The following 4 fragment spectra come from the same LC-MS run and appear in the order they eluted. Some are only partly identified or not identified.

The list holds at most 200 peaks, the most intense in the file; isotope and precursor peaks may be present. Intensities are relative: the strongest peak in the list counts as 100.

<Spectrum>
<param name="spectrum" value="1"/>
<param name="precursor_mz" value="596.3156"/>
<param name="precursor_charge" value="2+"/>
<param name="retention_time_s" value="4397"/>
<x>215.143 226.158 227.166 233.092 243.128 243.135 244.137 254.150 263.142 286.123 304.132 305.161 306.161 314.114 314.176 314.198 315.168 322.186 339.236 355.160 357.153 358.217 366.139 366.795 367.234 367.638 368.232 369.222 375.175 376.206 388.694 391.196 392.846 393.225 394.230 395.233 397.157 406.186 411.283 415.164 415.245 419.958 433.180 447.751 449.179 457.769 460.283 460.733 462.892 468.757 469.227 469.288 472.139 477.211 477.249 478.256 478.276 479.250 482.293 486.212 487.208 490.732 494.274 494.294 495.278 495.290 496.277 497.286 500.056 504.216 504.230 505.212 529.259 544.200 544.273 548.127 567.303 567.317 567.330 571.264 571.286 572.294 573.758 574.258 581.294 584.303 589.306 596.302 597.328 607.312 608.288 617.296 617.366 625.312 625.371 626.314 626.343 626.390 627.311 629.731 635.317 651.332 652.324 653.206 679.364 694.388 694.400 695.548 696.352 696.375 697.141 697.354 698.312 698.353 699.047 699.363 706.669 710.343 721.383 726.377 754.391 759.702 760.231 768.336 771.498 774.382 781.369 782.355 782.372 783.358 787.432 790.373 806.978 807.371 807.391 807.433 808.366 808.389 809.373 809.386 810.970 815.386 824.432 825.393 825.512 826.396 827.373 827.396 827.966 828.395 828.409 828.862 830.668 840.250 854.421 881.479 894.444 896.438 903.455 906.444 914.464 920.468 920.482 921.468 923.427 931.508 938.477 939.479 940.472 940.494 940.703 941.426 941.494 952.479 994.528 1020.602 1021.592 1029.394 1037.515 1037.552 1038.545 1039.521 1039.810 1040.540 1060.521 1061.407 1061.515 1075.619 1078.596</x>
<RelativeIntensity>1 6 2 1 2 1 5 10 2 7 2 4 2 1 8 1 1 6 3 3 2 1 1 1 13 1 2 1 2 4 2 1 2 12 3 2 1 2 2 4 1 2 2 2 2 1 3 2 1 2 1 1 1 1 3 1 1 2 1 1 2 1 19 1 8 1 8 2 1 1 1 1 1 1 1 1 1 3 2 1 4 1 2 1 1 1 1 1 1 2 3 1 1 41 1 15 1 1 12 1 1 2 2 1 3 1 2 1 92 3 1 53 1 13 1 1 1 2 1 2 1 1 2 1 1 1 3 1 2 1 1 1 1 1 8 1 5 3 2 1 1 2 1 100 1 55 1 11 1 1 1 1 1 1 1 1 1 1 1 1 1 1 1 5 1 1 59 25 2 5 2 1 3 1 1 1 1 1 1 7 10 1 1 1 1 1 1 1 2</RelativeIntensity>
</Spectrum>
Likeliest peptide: AT(-h2o)VLEDSYRR - medium
Identified fragments:
m/z 494.274: y3
m/z 696.352: y5
m/z 825.393: y6
m/z 938.477: y7
m/z 1037.552: y8
m/z 254.150: b3
m/z 367.234: b4
m/z 496.277: b5
m/z 314.198: y2-17
m/z 477.249: y3-17
m/z 807.371: y6-18
m/z 808.366: y6-17
m/z 920.468: y7-18
m/z 460.733: y7-18^2+
m/z 478.276: b5-18
m/z 226.158: a3
m/z 243.135: int. LE
m/z 478.256: y3-17 13C
m/z 495.278: y3 13C
m/z 697.354: y5 13C
m/z 698.353: y5 13C2
m/z 699.363: y5 13C3
m/z 809.373: y6-17 13C
m/z 826.396: y6 13C
m/z 827.396: y6 13C2
m/z 828.395: y6 13C3
m/z 939.479: y7 13C

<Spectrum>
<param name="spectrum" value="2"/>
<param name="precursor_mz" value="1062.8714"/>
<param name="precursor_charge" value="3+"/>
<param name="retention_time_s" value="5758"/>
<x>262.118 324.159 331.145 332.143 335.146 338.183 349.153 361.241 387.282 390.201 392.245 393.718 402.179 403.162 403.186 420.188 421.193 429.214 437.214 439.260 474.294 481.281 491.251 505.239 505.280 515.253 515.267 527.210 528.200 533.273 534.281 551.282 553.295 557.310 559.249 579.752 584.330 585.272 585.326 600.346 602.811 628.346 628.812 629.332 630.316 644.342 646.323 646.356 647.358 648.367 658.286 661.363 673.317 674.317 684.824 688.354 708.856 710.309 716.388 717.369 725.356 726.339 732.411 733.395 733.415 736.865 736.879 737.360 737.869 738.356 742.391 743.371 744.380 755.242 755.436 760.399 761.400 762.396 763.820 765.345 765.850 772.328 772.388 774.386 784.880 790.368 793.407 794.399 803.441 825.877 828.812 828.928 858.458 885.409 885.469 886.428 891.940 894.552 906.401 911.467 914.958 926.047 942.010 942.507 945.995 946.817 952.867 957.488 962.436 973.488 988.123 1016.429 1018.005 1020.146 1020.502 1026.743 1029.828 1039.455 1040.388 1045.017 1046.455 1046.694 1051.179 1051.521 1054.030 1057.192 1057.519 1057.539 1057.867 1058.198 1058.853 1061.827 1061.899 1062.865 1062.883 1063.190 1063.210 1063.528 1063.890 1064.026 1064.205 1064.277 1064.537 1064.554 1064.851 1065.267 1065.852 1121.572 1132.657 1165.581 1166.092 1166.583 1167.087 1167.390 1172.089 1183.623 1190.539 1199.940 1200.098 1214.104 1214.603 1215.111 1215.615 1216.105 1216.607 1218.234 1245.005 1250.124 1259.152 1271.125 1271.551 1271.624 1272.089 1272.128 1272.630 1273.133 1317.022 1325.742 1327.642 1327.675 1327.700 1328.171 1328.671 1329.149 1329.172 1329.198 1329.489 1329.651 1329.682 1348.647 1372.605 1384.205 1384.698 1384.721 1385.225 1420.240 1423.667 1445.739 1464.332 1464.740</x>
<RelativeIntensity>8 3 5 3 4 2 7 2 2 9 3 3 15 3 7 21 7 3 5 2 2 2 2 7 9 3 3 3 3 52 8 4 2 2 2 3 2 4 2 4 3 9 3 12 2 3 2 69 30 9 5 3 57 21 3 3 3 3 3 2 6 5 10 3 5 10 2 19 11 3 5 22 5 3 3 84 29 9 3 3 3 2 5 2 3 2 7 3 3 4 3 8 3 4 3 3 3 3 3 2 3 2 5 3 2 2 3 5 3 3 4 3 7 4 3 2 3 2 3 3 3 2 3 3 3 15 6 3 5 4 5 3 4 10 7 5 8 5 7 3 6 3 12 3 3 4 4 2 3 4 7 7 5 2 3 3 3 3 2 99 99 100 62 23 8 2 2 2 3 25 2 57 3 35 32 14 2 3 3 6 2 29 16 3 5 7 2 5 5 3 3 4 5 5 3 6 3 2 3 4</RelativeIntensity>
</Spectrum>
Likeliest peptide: NFSAIINPPQAC(triox)ILAIGASEDKLVPADNEK - fairly high
Identified fragments:
m/z 390.201: y3
m/z 673.317: y6
m/z 772.388: y7
m/z 885.469: y8
m/z 736.865: y14^2+
m/z 793.407: y15^2+
m/z 828.928: y16^2+
m/z 942.010: y18^2+
m/z 1165.581: y22^2+
m/z 1214.104: y23^2+
m/z 1271.125: y24^2+
m/z 1327.675: y25^2+
m/z 1384.205: y26^2+
m/z 262.118: b2
m/z 349.153: b3
m/z 420.188: b4
m/z 533.273: b5
m/z 646.356: b6
m/z 760.399: b7
m/z 1327.642: y12-17
m/z 331.145: b3-18
m/z 402.179: b4-18
m/z 403.162: b4-17
m/z 515.267: b5-18
m/z 628.346: b6-18
m/z 742.391: b7-18
m/z 743.371: b7-17
m/z 1064.554: b10-18
m/z 505.280: a5
m/z 1057.192: precursor-17^3+
m/z 1062.865: precursor^3+
m/z 437.214: int. NPPQ
m/z 527.210: int. PADNE
m/z 658.286: int. PPQAC(triox)I
m/z 674.317: int. PQAC(triox)IL
m/z 403.186: b4-18 13C
m/z 421.193: b4 13C
m/z 534.281: b5 13C
m/z 647.358: b6 13C
m/z 648.367: b6 13C2
m/z 744.380: b7-17 13C
m/z 761.400: b7 13C
m/z 762.396: b7 13C2
m/z 942.507: y18^2+ 13C
m/z 1057.519: precursor-17^3+ 13C
m/z 1063.190: precursor^3+ 13C
m/z 1063.528: precursor^3+ 13C2
m/z 1166.092: y22^2+ 13C
m/z 1214.603: y23^2+ 13C
m/z 1215.111: y23^2+ 13C2
m/z 1215.615: y23^2+ 13C3
m/z 1271.624: y24^2+ 13C
m/z 1272.128: y24^2+ 13C2
m/z 1272.630: y24^2+ 13C3
m/z 1384.698: y26^2+ 13C

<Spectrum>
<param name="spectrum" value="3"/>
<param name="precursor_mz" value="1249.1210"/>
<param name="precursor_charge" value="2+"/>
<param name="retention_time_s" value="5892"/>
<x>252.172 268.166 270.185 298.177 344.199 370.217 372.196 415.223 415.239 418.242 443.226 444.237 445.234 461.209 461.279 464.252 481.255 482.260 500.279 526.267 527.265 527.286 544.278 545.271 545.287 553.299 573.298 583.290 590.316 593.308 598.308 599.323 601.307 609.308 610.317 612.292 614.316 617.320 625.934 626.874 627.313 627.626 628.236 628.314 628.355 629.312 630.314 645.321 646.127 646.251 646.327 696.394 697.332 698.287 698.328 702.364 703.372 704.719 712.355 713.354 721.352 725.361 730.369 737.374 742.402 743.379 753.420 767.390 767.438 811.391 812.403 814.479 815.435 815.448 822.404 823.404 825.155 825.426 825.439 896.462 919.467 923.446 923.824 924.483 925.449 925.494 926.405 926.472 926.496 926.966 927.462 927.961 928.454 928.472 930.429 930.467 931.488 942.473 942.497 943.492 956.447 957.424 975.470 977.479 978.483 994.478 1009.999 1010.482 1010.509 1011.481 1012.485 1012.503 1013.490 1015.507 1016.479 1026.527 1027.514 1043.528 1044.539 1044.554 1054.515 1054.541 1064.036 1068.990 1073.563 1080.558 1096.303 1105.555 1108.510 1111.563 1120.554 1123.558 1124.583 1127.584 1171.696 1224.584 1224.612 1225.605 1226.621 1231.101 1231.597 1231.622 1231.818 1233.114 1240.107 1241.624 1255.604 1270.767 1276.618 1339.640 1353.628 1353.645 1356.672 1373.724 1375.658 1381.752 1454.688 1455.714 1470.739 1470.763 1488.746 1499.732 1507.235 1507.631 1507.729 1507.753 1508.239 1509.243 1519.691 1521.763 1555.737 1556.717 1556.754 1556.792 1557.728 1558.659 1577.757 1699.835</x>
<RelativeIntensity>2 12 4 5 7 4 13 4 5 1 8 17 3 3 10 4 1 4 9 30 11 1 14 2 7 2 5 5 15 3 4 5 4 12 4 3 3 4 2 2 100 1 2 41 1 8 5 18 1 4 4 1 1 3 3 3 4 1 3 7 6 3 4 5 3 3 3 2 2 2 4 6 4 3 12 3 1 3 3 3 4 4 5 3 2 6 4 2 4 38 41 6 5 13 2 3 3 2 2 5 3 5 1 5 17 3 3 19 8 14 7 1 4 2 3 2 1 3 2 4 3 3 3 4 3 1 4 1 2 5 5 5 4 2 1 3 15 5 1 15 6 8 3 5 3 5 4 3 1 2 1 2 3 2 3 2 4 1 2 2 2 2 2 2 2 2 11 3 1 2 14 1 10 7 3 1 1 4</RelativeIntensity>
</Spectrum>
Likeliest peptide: (pyro)-EFIATTPSITTETISTTMENSLK - medium
Identified fragments:
m/z 461.279: y4
m/z 590.316: y5
m/z 721.352: y6
m/z 822.404: y7
m/z 923.446: y8
m/z 1010.482: y9
m/z 1123.558: y10
m/z 1224.612: y11
m/z 1353.645: y12
m/z 1454.688: y13
m/z 1555.737: y14
m/z 926.966: y17^2+
m/z 977.479: y18^2+
m/z 372.196: b3
m/z 443.226: b4
m/z 544.278: b5
m/z 645.321: b6
m/z 942.497: b9
m/z 1043.528: b10
m/z 444.237: y4-17
m/z 573.298: y5-17
m/z 1105.555: y10-18
m/z 1054.515: y20-18^2+
m/z 1111.563: y21-17^2+
m/z 526.267: b5-18
m/z 627.313: b6-18
m/z 811.391: b8-18
m/z 924.483: b9-18
m/z 1255.604: b12-18
m/z 1356.672: b13-18
m/z 1556.792: b15-18
m/z 344.199: a3
m/z 1240.107: precursor-18^2+
m/z 298.177: int. PSI
m/z 629.312: int. PSITTE
m/z 527.265: b5-18 13C
m/z 628.314: b6-18 13C
m/z 630.314: int. PSITTE 13C
m/z 646.327: b6 13C
m/z 823.404: y7 13C
m/z 927.462: y17^2+ 13C
m/z 927.961: y17^2+ 13C2
m/z 928.454: y17^2+ 13C3
m/z 1011.481: y9 13C
m/z 1012.485: y9 13C2
m/z 1013.490: y9 13C3
m/z 1044.539: b10 13C
m/z 1225.605: y11 13C
m/z 1556.754: y14 13C

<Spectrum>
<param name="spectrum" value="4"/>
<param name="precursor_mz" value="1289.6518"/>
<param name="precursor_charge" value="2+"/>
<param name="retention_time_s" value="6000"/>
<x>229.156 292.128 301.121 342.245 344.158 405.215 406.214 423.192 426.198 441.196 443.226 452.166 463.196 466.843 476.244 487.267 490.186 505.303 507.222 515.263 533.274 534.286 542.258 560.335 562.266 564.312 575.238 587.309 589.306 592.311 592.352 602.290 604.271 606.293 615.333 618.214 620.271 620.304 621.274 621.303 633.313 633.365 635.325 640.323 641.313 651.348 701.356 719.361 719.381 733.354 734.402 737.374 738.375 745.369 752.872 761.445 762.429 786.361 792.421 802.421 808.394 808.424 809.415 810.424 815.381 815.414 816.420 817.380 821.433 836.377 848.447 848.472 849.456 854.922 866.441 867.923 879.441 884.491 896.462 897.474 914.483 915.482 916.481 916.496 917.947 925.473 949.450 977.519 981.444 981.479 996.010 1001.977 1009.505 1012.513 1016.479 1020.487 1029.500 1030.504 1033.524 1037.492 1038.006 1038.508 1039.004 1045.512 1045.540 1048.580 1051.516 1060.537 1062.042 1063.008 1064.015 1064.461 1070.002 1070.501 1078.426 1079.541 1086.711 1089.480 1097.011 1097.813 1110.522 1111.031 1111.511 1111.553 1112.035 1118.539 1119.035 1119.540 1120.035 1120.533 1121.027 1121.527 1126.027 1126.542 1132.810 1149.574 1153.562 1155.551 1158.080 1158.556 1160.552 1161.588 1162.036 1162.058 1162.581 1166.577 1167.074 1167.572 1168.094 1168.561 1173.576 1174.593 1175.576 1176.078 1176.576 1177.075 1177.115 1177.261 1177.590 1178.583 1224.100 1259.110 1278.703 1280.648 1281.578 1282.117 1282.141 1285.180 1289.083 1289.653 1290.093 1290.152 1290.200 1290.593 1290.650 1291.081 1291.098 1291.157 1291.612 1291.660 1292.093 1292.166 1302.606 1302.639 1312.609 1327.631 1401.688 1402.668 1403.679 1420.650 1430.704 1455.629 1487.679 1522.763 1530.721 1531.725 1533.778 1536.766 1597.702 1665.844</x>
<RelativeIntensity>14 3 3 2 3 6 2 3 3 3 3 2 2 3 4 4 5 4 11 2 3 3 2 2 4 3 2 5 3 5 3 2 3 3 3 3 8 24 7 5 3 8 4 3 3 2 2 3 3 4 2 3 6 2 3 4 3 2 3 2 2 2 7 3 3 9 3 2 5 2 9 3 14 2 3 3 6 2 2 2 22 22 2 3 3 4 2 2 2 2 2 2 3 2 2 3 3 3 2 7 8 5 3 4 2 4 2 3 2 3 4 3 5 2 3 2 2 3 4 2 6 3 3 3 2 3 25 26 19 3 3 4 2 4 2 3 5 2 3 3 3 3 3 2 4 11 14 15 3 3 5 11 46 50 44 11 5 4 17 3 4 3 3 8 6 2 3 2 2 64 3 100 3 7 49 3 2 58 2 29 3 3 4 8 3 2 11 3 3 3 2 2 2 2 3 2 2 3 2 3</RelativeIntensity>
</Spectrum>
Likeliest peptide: KVEETDIVMQEVETVSQQYLPL - high
Identified fragments:
m/z 229.156: y2
m/z 342.245: y3
m/z 505.303: y4
m/z 633.365: y5
m/z 848.447: y7
m/z 1048.580: y9
m/z 1533.778: y13
m/z 587.309: b5
m/z 815.414: b7
m/z 914.483: b8
m/z 1045.512: b9
m/z 1173.576: b10
m/z 1302.639: b11
m/z 1401.688: b12
m/z 701.356: b12^2+
m/z 1530.721: b13
m/z 1037.492: b18^2+
m/z 1119.035: b19^2+
m/z 1175.576: b20^2+
m/z 1224.100: b21^2+
m/z 896.462: b8-18
m/z 1155.551: b10-18
m/z 1110.522: b19-17^2+
m/z 1166.577: b20-18^2+
m/z 1280.648: precursor-18^2+
m/z 1289.653: precursor^2+
m/z 344.158: int. SQQ
m/z 405.215: int. QYL
m/z 443.226: int. VSQQ
m/z 507.222: int. SQQY
m/z 533.274: int. QQYL
m/z 816.420: b7 13C
m/z 915.482: b8 13C
m/z 916.481: b8 13C2
m/z 1111.031: b19-17^2+ 13C
m/z 1119.540: b19^2+ 13C
m/z 1120.035: b19^2+ 13C2
m/z 1120.533: b19^2+ 13C3
m/z 1167.074: b20-18^2+ 13C
m/z 1167.572: b20-18^2+ 13C2
m/z 1176.078: b20^2+ 13C
m/z 1176.576: b20^2+ 13C2
m/z 1177.075: b20^2+ 13C3
m/z 1290.152: precursor^2+ 13C
m/z 1290.650: precursor^2+ 13C2
m/z 1291.157: precursor^2+ 13C3
m/z 1531.725: b13 13C

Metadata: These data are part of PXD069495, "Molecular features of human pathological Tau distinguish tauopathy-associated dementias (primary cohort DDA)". Species of origin: Homo sapiens. Recorded for this sample: material: cerebral cortex; clinical group: chronic traumatic encephalopathy; extract: sarkosyl-insoluble fraction. enzyme=trypsin. Data were collected on timsTOF Pro.